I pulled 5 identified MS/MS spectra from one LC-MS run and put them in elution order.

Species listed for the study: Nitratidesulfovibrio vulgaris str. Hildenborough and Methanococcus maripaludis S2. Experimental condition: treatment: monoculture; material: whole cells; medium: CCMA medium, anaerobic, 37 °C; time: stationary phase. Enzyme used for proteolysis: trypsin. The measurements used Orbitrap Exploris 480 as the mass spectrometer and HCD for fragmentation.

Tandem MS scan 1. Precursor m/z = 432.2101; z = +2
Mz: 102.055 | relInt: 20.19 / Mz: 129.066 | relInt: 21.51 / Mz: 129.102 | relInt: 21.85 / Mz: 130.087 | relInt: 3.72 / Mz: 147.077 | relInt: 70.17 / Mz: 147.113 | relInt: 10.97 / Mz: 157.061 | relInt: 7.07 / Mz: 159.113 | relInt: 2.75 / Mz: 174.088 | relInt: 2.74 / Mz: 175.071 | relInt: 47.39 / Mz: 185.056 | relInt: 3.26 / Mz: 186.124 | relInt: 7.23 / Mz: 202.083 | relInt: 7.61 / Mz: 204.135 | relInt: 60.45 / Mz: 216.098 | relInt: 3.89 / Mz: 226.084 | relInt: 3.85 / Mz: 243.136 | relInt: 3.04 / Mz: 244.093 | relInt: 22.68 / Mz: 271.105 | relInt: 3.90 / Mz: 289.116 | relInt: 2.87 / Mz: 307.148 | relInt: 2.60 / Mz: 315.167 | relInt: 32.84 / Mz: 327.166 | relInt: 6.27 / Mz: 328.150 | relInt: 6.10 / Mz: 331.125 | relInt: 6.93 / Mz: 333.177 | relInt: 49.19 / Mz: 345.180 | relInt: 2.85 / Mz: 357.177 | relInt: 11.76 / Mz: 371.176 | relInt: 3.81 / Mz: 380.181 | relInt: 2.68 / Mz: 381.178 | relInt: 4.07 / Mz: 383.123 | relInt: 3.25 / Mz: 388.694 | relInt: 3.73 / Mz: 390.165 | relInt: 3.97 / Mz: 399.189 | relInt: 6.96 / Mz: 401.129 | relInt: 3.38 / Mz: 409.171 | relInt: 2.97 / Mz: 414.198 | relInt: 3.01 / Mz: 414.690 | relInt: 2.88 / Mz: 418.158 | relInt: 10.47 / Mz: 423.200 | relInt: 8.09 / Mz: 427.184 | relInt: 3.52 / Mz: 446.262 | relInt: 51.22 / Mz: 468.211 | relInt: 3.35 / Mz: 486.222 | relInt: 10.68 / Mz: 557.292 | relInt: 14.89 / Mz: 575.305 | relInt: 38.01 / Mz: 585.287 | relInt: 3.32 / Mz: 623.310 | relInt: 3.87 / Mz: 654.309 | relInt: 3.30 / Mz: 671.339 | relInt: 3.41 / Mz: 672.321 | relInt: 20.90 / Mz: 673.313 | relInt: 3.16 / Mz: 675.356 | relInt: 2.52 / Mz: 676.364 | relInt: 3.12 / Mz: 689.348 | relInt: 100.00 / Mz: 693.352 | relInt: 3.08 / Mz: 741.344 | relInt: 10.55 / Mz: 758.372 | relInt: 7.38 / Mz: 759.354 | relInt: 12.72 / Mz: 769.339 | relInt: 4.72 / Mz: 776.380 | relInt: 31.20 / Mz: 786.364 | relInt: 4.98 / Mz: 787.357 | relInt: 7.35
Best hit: SSNEIEGK (secure)
Formula: C34H58N10O16 | Error: +2.8 ppm | Bond coverage: 7 of 7 | Order taken from the database: none
Annotated peaks:
Imm-E	102.055
y1-H2O+	129.102
y1-NH3+	130.087
a2+	147.077
y1+	147.113
b2-H2O+	157.061
int SN-CO	174.088
b2+	175.071
y2-H2O+	186.124
int SN	202.083
y2+	204.135
int NE-CO	216.098
int NE-H2O	226.084
int EI	243.136
int NE	244.093
b3-H2O+	271.105
b3+	289.116
y3-H2O+	315.167
int SNE	331.125
y3+	333.177
y6++	345.180
int NEI	357.177
y7-NH3++	380.181
y7++	388.694
a4+	390.165
b4-NH3+	401.129
b4+	418.158
parent-H2O++	423.200
y4+	446.262
int NEIE	486.222
y5-H2O+	557.292
y5+	575.305
y6-H2O+	671.339
y6-NH3+	672.321
y6+	689.348
y7-H2O+	758.372
y7-NH3+	759.354
y7+	776.380

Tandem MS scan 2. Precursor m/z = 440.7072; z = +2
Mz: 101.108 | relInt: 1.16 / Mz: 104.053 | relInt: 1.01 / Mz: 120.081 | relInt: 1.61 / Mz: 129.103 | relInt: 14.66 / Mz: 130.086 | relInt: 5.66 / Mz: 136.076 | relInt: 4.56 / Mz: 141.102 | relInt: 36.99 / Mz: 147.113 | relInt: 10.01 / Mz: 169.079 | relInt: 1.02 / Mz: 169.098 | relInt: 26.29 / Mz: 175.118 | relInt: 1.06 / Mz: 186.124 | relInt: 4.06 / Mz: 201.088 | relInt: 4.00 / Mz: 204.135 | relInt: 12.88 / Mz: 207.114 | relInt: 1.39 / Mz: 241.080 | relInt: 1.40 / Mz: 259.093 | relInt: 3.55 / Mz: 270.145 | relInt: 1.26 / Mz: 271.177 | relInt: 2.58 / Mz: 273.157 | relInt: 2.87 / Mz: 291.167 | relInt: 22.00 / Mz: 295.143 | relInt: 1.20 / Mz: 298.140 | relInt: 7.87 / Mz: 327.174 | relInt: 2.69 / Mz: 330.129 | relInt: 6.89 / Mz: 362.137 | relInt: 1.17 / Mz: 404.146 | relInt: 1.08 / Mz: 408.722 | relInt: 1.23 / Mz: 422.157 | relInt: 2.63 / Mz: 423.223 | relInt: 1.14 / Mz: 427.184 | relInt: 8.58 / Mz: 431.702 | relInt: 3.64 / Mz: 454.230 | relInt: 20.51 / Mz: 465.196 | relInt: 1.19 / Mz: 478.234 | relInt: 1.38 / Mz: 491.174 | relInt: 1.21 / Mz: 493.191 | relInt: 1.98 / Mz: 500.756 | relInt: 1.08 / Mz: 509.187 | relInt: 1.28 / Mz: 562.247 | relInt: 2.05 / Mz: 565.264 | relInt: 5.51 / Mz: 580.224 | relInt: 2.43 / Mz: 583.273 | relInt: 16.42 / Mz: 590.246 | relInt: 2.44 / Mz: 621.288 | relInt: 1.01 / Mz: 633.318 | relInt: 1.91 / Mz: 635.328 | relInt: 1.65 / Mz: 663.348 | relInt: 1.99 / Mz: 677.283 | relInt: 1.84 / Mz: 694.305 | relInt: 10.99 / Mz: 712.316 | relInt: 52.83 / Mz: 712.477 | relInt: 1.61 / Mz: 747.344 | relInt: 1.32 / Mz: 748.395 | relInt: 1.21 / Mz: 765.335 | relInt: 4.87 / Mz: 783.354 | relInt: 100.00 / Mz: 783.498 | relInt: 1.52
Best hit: PAEEYSGK (secure)
Formula: C38H57N9O15 | Error: +2.8 ppm | Bond coverage: 7 of 7 | Order taken from the database: none
Annotated peaks:
Imm-K	101.108
y1-H2O+	129.103
y1-NH3+	130.086
Imm-Y	136.076
a2+	141.102
y1+	147.113
b2+	169.098
y2-H2O+	186.124
int AE	201.088
y2+	204.135
int EE	259.093
a3+	270.145
y3-H2O+	273.157
y3+	291.167
b3+	298.140
int AEE	330.129
int EEY-H2O	404.146
int EEY	422.157
b4+	427.184
parent-H2O++	431.702
y4+	454.230
int AEEY	493.191
int EEYS	509.187
y5-H2O+	565.264
y5+	583.273
b5+	590.246
b6+	677.283
y6-H2O+	694.305
y6+	712.316
y7-H2O+	765.335
y7+	783.354

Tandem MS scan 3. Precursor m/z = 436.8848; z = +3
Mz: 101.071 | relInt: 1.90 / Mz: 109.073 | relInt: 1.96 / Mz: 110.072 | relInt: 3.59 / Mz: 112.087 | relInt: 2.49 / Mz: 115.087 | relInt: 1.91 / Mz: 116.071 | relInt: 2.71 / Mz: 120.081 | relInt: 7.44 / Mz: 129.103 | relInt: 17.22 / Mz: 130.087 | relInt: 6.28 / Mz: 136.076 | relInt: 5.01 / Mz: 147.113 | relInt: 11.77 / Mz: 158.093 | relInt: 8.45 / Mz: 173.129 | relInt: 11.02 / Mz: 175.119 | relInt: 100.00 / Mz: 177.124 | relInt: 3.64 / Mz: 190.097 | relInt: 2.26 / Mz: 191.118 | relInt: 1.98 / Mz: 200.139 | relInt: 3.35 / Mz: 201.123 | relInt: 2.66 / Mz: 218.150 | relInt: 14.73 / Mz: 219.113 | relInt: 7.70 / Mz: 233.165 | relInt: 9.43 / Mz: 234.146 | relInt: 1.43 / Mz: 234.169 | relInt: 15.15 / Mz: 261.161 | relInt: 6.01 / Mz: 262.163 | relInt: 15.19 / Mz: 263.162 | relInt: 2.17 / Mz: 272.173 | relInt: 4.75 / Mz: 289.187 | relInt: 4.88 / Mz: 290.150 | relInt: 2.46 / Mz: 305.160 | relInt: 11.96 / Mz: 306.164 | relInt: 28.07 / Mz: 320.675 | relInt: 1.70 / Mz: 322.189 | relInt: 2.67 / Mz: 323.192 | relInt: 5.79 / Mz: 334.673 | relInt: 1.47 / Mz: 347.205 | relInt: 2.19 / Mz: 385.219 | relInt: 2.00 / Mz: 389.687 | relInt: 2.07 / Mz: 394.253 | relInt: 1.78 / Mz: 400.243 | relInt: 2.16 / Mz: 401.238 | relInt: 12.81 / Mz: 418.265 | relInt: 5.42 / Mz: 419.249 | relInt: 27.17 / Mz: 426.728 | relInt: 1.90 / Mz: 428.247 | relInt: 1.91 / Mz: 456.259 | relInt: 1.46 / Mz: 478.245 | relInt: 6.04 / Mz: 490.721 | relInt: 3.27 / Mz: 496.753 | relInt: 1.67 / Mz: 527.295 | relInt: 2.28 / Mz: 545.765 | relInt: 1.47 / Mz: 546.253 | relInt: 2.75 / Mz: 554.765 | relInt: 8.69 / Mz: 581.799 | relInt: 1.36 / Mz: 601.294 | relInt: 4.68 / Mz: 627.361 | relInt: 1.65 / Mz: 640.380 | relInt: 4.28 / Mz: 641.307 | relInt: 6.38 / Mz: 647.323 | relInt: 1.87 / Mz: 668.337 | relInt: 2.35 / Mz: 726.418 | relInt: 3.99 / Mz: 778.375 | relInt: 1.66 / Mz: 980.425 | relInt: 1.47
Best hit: SLKSDHYMTAR (secure)
Formula: C55H89N17O18S | Error: +2.6 ppm | Bond coverage: 7 of 10 | Order taken from the database: S1-L2, S4-D5, T9-A10
Annotated peaks:
Imm-H	110.072
Imm-R-NH3	112.087
Imm-Y	136.076
y1-NH3+	158.093
a2+	173.129
y1+	175.119
b2+	201.123
b6++	334.673
y3+	347.205
y6++	389.687
y4+	478.245
y8++	490.721
y9-H2O++	545.765
y9-NH3++	546.253
y9++	554.765
y5+	641.307
b6+	668.337
y6+	778.375
y8+	980.425

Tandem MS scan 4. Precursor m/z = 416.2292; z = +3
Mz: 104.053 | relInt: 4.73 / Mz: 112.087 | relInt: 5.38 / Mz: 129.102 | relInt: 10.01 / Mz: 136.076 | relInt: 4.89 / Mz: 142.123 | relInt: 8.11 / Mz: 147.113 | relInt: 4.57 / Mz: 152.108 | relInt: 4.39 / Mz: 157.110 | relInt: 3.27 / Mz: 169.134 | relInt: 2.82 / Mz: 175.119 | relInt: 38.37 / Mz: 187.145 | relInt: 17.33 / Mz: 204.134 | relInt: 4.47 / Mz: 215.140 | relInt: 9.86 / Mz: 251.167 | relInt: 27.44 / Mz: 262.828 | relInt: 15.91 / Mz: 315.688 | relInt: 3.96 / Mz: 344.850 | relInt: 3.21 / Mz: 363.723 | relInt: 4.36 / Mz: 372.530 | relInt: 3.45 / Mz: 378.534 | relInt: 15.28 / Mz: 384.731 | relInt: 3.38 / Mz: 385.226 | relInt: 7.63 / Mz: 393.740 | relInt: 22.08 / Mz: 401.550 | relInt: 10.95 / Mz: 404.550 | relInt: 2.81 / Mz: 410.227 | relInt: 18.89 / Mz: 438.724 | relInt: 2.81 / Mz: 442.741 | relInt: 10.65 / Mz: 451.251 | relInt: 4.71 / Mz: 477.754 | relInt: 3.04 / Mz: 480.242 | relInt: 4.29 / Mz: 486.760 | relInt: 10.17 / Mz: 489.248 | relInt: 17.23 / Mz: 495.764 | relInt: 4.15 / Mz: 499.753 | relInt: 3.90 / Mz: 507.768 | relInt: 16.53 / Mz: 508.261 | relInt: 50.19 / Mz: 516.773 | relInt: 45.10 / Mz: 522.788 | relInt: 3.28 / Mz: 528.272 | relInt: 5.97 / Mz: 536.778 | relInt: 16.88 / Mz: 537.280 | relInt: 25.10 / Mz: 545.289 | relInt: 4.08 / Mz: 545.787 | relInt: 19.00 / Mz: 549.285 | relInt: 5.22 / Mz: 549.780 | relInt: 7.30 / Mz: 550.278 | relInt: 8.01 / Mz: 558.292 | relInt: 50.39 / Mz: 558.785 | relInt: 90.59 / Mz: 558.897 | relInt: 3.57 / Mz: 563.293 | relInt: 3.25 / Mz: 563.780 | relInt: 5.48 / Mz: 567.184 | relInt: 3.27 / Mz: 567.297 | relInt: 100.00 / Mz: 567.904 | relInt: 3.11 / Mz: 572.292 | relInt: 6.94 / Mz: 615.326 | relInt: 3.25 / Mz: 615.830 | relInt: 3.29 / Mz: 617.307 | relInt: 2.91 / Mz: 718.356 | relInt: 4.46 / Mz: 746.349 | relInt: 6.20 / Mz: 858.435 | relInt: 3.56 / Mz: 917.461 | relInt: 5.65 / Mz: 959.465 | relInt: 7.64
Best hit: LTMDREGIRR (secure)
Formula: C50H91N19O16S | Error: +3.7 ppm | Bond coverage: 7 of 9 | Order taken from the database: G7-R9
Annotated peaks:
Imm-M	104.053
Imm-R-NH3	112.087
y1-H2O+	157.110
y1+	175.119
a2+	187.145
b2+	215.140
y4++	251.167
y5++	315.688
y8+++	344.850
y9+++	378.534
y6-H2O++	384.731
y6-NH3++	385.226
y6++	393.740
parent-H2O+++	410.227
y7-NH3++	442.741
y7++	451.251
y8-H2O++	507.768
y8-NH3++	508.261
y8++	516.773
b9-NH3++	528.272
b9++	536.778
y9-H2O++	558.292
y9-NH3++	558.785
y9++	567.297
b5+	617.307
a6+	718.356
b6+	746.349

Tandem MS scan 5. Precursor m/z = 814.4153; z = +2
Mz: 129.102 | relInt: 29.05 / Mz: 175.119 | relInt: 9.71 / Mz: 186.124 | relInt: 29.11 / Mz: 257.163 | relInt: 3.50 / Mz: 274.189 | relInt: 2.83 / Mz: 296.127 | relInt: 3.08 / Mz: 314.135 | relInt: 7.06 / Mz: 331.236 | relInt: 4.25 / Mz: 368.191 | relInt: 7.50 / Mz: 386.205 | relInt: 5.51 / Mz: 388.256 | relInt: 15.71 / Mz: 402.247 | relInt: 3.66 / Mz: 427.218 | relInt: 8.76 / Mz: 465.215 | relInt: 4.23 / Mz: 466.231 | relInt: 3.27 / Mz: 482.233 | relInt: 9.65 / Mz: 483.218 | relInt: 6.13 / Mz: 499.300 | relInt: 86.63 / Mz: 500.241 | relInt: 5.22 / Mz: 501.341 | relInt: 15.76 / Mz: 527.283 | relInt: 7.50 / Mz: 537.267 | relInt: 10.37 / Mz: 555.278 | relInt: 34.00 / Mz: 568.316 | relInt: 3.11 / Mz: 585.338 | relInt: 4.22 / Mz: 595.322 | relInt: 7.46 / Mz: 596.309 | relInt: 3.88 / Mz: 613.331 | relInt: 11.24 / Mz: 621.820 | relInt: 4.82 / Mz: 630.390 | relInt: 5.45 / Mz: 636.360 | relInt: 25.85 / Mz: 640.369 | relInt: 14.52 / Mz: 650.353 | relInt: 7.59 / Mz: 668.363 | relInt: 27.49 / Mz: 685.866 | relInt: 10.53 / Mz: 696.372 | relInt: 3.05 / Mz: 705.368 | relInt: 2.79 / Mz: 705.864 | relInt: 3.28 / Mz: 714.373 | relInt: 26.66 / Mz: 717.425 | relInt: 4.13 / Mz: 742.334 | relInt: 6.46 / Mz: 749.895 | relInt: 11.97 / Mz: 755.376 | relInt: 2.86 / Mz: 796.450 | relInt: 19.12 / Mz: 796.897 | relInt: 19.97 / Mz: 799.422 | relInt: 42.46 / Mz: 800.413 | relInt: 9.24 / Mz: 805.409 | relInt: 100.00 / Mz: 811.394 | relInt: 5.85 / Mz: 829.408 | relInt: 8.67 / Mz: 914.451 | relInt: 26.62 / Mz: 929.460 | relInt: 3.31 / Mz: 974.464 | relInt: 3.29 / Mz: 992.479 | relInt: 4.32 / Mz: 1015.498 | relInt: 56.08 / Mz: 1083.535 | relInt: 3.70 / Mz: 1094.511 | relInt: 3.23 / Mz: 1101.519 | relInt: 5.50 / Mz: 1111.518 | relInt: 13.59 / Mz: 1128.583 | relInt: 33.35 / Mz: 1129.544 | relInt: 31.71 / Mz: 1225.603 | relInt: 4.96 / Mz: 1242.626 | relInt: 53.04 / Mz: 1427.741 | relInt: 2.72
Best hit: EAGKNLTDYHPQVR (secure)
Formula: C70H110N22O23 | Error: +2.8 ppm | Bond coverage: 13 of 13 | Order taken from the database: none
Annotated peaks:
y1+	175.119
int GK	186.124
y2-NH3+	257.163
y2+	274.189
b4-H2O+	368.191
b4+	386.205
y3+	402.247
b5-H2O+	482.233
b5-NH3+	483.218
y4+	499.300
a6+	585.338
b6-H2O+	595.322
b6-NH3+	596.309
b6+	613.331
y10++	621.820
y5+	636.360
y11++	685.866
b7-H2O+	696.372
y12-H2O++	705.368
y12-NH3++	705.864
b7+	714.373
y13++	749.895
y6+	799.422
parent-H2O++	805.409
b8-H2O+	811.394
b8+	829.408
y7+	914.451
b9-H2O+	974.464
b9+	992.479
y8+	1015.498
b10-H2O+	1111.518
y9+	1128.583
y10-NH3+	1225.603
y10+	1242.626
y12+	1427.741